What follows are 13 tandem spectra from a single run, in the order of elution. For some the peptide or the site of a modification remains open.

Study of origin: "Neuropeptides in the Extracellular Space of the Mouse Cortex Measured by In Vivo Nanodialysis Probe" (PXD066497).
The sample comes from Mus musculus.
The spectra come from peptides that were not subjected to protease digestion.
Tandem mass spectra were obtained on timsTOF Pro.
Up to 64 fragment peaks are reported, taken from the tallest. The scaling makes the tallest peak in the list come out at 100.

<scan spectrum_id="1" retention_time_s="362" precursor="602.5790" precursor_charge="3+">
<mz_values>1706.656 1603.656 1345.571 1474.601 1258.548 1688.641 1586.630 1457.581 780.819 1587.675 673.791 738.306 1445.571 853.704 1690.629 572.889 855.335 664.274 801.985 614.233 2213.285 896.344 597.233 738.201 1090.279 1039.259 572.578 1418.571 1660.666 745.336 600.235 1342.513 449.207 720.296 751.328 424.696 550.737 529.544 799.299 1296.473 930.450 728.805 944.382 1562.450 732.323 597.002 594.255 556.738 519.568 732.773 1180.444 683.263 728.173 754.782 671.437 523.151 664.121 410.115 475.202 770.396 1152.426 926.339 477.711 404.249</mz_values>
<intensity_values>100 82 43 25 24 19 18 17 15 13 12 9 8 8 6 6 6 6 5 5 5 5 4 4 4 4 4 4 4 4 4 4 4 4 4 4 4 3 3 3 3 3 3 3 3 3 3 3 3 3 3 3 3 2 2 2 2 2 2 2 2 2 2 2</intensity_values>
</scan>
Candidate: VCEESSARSGGESHQDQ (confidence 0.99)
Modified residues: none
Chemical formula: C68H108N24O32S
From protein: cAMP-regulated phosphoprotein 21 (Arpp21, Q9DCB4)
Interpreted peaks: b(9)++ (475.202); y(10)++ (550.737); y(5)-NH3 (597.233); y(13)-H2O++ (664.274); y(14)-H2O++ (728.805); y(9) (944.382); y(12) (1258.548); y(13) (1345.571); y(14)-NH3 (1457.581); y(14) (1474.601); y(15)-NH3 (1586.630); y(15) (1603.656); y(16)-H2O (1688.641); y(16) (1706.656)

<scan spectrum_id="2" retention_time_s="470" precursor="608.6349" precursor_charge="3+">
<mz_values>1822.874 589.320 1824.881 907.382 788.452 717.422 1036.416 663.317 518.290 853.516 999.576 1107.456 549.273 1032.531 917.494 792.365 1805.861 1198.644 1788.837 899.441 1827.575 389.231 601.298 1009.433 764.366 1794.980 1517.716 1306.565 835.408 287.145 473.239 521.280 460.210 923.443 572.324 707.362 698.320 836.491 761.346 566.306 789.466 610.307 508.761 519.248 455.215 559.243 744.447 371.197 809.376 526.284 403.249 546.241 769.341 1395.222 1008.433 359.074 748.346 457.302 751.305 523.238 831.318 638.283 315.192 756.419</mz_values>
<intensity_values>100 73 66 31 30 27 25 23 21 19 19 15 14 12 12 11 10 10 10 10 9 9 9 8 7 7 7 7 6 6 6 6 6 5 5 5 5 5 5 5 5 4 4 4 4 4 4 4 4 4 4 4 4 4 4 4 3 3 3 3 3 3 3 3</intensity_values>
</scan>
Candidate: FRSSANEDEAKAETIR (confidence 0.99)
Modified residues: none
Chemical formula: C75H122N24O29
From protein: Synapsin-2 (Syn2, Q64332)
Interpreted peaks: b(2)-NH3 (287.145); y(4) (518.290); a(5) (521.280); b(5) (549.273); y(5) (589.320); b(6) (663.317); y(6) (717.422); a(7) (764.366); y(7) (788.452); b(7) (792.365); b(8) (907.382); y(8) (917.494); a(9) (1008.433); y(9) (1032.531); b(9) (1036.416); b(10) (1107.456); b(12) (1306.565)

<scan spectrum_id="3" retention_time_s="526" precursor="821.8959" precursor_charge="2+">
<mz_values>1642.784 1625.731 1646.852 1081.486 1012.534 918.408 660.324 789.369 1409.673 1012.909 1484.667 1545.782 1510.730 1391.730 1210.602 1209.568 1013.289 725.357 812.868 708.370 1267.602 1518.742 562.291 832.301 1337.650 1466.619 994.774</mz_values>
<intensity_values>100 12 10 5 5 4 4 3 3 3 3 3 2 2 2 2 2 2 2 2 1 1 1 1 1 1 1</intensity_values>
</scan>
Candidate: SAFQKYEEQRAATN (confidence 0.90)
Modified residues: none
Chemical formula: C70H107N21O25
From protein: Acetyl-coenzyme A synthetase 2-like, mitochondrial (Acss1, Q99NB1)
Interpreted peaks: b(5) (562.291); y(11)-H2O++ (660.324); b(6) (725.357); y(7) (789.369); y(8) (918.408); y(9) (1081.486); y(10) (1209.568); b(10) (1267.602); y(11) (1337.650); b(12) (1409.673); b(13) (1510.730); precursor (1642.784)

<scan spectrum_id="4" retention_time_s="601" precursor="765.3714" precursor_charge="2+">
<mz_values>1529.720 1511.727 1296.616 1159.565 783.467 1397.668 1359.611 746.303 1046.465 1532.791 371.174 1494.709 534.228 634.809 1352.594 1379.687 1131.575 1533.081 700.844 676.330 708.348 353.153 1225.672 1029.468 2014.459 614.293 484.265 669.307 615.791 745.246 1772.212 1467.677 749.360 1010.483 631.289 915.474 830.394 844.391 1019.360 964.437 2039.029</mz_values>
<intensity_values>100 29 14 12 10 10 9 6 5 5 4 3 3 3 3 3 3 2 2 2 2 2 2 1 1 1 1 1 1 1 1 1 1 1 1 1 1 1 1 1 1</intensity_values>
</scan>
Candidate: AVEAISDRTCIHTN (confidence 0.90)
Modified residues: none
Chemical formula: C62H104N20O23S
From protein: Cathepsin B (Ctsb, P10605)
Interpreted peaks: y(3)-H2O (353.153); b(5) (484.265); y(11)++ (615.791); y(7) (844.391); b(10)-NH3 (1029.468); y(9) (1046.465); a(11) (1131.575); b(11) (1159.565); b(12) (1296.616); y(12) (1359.611); b(13)-H2O (1379.687); b(13) (1397.668); precursor (1529.720)

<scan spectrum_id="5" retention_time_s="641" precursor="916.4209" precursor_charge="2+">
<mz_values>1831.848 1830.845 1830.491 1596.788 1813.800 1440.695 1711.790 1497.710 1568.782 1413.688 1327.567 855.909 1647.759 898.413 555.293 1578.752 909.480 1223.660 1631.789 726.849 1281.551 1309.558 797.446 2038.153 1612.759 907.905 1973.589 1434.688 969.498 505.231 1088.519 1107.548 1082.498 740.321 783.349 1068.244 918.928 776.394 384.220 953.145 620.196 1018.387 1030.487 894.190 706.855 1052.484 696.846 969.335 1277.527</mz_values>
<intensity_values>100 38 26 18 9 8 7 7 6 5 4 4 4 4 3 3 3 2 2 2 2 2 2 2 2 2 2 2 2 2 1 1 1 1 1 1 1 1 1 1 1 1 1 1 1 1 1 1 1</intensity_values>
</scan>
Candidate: SPKLEGGKGDQDDLGVNC (confidence 0.90)
Modified residues: none
Chemical formula: C74H122N22O30S
From protein: Chondroitin sulfate proteoglycan 5 (Cspg5, Q71M36)
Interpreted peaks: b(8) (797.446); b(17)++ (855.909); precursor-NH3++ (907.905); b(10) (969.498); y(10)-NH3 (1018.387); y(13) (1277.527); b(14) (1440.695); b(15) (1497.710); a(16) (1568.782); b(16)-H2O (1578.752); b(16) (1596.788); y(16) (1647.759); precursor (1831.848)

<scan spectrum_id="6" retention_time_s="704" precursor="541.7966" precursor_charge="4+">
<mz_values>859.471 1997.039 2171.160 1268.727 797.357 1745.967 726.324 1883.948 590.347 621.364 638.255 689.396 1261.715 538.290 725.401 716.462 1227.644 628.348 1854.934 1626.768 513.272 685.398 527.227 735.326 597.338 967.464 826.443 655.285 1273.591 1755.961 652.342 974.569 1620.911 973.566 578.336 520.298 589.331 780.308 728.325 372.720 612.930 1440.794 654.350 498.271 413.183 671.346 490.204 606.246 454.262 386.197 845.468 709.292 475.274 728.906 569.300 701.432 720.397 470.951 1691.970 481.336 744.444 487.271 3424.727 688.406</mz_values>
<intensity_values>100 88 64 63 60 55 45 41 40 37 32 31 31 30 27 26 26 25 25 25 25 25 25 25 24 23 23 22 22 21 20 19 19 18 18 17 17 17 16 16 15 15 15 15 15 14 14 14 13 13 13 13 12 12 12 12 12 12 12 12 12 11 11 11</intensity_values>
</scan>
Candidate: FARQKLDPKIAVAAQNCYK (confidence 0.99)
Modified residues: none
Chemical formula: C97H158N28O26S
From protein: Triosephosphate isomerase (Tpi1, P17751)
Interpreted peaks: y(3) (413.183); internal-KLDP (454.262); y(17)++++ (487.271); y(4) (527.227); b(10)-H2O++ (590.347); y(5)-NH3 (638.255); y(5) (655.285); y(6)-NH3 (709.292); y(6) (726.324); b(6) (744.444); y(7) (797.357); b(7) (859.471); y(9) (967.464); b(11) (1268.727); b(15)-NH3 (1620.911)

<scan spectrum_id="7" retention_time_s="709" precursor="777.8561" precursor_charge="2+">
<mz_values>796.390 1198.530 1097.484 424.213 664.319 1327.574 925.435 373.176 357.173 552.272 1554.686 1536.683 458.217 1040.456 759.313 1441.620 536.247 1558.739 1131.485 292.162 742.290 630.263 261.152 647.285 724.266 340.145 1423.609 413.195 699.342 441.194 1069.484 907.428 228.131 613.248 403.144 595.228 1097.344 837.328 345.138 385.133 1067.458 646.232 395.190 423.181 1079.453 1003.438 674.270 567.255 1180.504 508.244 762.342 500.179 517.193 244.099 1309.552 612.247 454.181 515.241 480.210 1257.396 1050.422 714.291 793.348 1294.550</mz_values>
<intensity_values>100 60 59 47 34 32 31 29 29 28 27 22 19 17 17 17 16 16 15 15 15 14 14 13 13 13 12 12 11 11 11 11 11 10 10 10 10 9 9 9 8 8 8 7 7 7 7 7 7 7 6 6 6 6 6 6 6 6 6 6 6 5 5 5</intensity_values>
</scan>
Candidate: LNETGDEPFQYKN (confidence 0.99)
Modified residues: none
Chemical formula: C68H99N17O25
Interpreted peaks: b(2) (228.131); y(2) (261.152); internal-YK (292.162); b(3)-NH3 (340.145); internal-NET (345.138); b(3) (357.173); internal-ETGD (403.144); y(3) (424.213); b(4)-NH3 (441.194); b(4) (458.217); b(5) (515.241); internal-PFQY (536.247); y(4) (552.272); b(6)-H2O (612.247); b(6)-NH3 (613.248); b(6) (630.263); y(5) (699.342); b(7)-NH3 (742.290); b(7) (759.313); y(6) (796.390); y(7)-H2O (907.428); y(7) (925.435); b(9) (1003.438); y(8) (1040.456); y(9)-H2O (1079.453); y(9) (1097.484); b(10) (1131.485); y(10)-H2O (1180.504); y(10) (1198.530); b(11) (1294.550); y(11)-H2O (1309.552); y(11) (1327.574); y(12)-H2O (1423.609); y(12) (1441.620); precursor (1554.686)

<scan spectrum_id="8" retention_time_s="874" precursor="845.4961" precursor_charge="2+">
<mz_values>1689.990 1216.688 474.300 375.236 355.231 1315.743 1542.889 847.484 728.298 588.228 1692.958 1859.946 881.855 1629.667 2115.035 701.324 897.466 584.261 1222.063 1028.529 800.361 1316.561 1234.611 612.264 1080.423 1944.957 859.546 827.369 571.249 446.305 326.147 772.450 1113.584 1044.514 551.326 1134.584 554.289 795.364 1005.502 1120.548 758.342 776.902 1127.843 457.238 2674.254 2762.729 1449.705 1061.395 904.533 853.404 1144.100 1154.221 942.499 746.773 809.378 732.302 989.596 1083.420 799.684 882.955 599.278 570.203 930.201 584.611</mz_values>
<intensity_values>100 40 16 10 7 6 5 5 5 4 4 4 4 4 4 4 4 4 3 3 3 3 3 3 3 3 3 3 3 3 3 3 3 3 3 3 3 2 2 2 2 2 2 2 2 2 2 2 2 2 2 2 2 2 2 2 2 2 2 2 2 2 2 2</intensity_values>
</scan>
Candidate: FKVVPEMTEILKKK (confidence 0.90)
Modified residues: none
Chemical formula: C79H136N18O20S
From protein: Electron transfer flavoprotein subunit alpha, mitochondrial (Etfa, Q99LC5)
Interpreted peaks: b(3) (375.236); a(4) (446.305); b(4) (474.300); y(9)-H2O++ (551.326); internal-PEMTE (588.228); b(13)++ (772.450); y(7) (859.546); b(9)-NH3 (1044.514); y(10) (1216.688); y(11) (1315.743); y(13) (1542.889)

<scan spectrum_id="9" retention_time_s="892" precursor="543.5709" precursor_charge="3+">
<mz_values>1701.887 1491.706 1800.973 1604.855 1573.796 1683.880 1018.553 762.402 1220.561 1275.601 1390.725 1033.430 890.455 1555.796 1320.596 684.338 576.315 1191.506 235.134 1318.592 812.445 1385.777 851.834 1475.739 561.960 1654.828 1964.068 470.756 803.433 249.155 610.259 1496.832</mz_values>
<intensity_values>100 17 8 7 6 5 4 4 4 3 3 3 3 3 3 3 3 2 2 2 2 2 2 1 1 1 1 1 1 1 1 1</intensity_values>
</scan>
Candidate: IDYKSCAHDWVYE (confidence 0.90)
Modified residues: none
Chemical formula: C74H101N17O23S
Interpreted peaks: b(10)++ (610.259); b(9) (1033.430); b(11) (1318.592)

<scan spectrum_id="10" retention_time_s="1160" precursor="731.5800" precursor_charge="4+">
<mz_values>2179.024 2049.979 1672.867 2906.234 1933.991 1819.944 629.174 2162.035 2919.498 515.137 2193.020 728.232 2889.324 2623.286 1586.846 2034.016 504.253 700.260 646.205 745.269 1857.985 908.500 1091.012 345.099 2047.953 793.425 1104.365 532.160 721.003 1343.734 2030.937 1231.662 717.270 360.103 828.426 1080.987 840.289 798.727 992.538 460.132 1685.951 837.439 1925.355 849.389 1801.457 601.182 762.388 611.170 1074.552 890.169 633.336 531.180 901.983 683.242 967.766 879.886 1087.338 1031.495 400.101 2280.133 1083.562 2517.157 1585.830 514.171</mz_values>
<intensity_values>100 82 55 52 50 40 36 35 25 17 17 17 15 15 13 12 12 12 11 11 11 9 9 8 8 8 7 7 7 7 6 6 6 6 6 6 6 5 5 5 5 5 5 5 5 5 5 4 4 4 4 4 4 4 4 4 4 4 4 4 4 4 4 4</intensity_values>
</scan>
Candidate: WDDDNVEDDFSNQLRAELEKHGYK (confidence 0.90)
Modified residues: none
Chemical formula: C126H183N35O46
From protein: 26S proteasome complex subunit SEM1 (Sem1, P60897)
Interpreted peaks: internal-DDN (345.099); internal-EDD (360.103); y(4) (504.253); b(4) (532.160); b(5)-NH3 (629.174); b(5) (646.205); b(6) (745.269); y(13)++ (793.425); y(14)-NH3++ (828.426); y(9) (1074.552); b(9)-NH3 (1087.338); b(9) (1104.365); y(11) (1343.734); y(13) (1585.830); y(14) (1672.867); y(15) (1819.944); y(17) (2049.979); y(18) (2179.024)

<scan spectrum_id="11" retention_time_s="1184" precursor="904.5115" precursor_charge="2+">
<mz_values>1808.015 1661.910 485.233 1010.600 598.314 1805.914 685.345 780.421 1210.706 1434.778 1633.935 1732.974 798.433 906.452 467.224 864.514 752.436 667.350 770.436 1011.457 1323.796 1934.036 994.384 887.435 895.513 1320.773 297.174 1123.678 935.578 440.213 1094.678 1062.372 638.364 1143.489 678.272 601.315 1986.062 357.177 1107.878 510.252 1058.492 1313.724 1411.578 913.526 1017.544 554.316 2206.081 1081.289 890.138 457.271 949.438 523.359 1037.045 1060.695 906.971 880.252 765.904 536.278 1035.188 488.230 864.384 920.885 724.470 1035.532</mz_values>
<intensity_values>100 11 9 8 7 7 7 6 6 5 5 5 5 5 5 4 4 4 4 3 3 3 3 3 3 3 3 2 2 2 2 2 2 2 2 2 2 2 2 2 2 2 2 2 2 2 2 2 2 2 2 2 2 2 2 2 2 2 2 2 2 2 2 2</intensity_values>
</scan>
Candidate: [+42.0106]-ADKQISLPAKLINGGIAG (confidence 0.90)
Modified residues: acetylation on the N-terminus
Chemical formula: C80H138N22O25
From protein: Mitochondrial glutamate carrier 1 (Slc25a22, Q9D6M3)
Interpreted peaks: b(3) (357.177); y(10)++ (457.271); b(4)-H2O (467.224); b(4) (485.233); internal-PAKLI (523.359); b(5) (598.314); y(7) (601.315); b(6)-H2O (667.350); b(6) (685.345); a(7) (770.436); b(7)-H2O (780.421); b(7) (798.433); precursor-H2O++ (895.513); y(10) (913.526); y(11) (1010.600); y(12) (1123.678); y(13) (1210.706); b(12) (1320.773); y(14) (1323.796); b(17) (1732.974); precursor (1808.015)

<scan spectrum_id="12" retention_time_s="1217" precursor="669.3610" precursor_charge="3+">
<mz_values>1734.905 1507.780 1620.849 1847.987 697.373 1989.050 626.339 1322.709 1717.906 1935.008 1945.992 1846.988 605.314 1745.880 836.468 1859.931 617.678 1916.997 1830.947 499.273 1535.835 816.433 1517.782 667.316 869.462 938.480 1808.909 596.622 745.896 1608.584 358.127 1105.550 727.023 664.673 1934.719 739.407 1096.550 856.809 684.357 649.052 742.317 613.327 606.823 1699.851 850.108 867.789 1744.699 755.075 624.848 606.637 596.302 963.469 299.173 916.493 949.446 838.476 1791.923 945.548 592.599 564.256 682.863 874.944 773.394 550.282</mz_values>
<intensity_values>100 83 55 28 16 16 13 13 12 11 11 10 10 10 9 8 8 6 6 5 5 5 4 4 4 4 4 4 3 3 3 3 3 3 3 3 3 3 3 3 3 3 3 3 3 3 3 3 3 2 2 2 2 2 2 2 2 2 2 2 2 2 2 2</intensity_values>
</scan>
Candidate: ASLNLNAINRCPLPRPWA (confidence 0.99)
Modified residues: none
Chemical formula: C89H144N28O23S
From protein: Fructose-bisphosphate aldolase C (Aldoc, P05063)
Interpreted peaks: b(5) (499.273); b(6)-NH3 (596.302); y(10)++ (605.314); b(6) (613.327); y(5) (626.339); b(7) (684.357); y(12)++ (697.373); b(14)++ (739.407); y(13)-NH3++ (745.896); y(7) (836.468); y(11) (1322.709); y(13) (1507.780); y(14) (1620.849); y(15)-NH3 (1717.906); y(15) (1734.905); y(16)-NH3 (1830.947); y(16) (1847.987); b(17) (1916.997); y(17) (1935.008)

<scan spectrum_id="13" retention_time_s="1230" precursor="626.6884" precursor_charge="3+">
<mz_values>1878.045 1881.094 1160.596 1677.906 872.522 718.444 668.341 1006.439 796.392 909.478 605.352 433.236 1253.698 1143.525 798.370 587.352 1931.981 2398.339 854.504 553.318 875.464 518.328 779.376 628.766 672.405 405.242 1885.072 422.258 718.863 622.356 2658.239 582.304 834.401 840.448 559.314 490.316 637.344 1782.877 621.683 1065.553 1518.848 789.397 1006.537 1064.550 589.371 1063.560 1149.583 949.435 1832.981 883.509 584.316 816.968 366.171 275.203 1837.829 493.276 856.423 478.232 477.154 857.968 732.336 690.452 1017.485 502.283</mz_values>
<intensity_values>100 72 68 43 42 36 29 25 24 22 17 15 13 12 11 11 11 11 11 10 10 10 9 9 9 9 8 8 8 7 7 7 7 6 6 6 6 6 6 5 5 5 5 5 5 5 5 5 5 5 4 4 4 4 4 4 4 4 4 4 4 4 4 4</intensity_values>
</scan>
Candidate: TVIKYLPGPLQDMFKK (confidence 0.50) / TVLKYLPGPLQDMFKK (confidence 0.50)
Interpreted peaks (best match): y(2) (275.203); y(3)-NH3 (405.242); internal-PGPLQ (493.276); internal-IKYL (518.328); y(4) (553.318); b(5)-H2O (587.352); b(5) (605.352); y(11)++ (637.344); y(5) (668.341); a(6) (690.452); b(6) (718.444); internal-PLQDMF (732.336); y(6)-NH3 (779.376); y(6) (796.392); b(8)-H2O (854.504); b(15)-NH3++ (857.968); b(8) (872.522); y(7) (909.478); y(8) (1006.537); y(9) (1063.560); y(10) (1160.596); y(14) (1677.906); precursor (1878.045)